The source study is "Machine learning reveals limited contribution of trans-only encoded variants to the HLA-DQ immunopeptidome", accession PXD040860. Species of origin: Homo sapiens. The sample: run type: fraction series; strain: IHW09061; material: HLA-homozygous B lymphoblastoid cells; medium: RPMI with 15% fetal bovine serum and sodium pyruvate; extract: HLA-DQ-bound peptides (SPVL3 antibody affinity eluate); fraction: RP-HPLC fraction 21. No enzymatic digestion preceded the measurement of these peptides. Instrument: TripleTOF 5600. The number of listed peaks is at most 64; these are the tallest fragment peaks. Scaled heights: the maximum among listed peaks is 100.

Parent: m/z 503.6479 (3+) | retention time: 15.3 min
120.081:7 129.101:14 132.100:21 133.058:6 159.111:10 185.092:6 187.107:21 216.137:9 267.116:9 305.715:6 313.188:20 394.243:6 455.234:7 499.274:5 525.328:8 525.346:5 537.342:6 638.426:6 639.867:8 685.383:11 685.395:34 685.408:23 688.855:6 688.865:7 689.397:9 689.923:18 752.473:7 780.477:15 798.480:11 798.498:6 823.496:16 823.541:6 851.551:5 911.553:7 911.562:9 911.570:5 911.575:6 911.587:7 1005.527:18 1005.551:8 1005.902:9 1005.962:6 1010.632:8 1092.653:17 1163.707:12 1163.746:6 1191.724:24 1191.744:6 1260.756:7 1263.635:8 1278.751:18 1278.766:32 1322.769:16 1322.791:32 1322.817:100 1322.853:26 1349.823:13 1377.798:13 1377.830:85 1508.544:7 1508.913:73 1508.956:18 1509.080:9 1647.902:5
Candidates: {"VSPSKVILPRGGSVL": 0.99}
Molecular formula: C68H121N19O19; Theoretical neutral mass: 1507.9086 Da; Bonds covered: 8 of 14; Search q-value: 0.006; Protein's organism: Homo sapiens; Residues whose order the peaks leave open: V1-S2, P3-K5, P9-G12
Fragment ions:
132.100 y1
159.111 a2
187.107 b2
313.188 internal-PSK
455.234 internal-PRGGS
499.274 b5
638.426 internal-PSKVIL
639.867 b13²⁺
685.395 y7
689.397 b14²⁺
780.477 y8-H2O
798.480 y8
911.570 y9
1010.632 y10
1163.707 a12
1191.724 b12
1260.756 b13-H2O
1278.751 b13
1322.817 y13
1349.823 a14
1377.830 b14
1508.913 precursor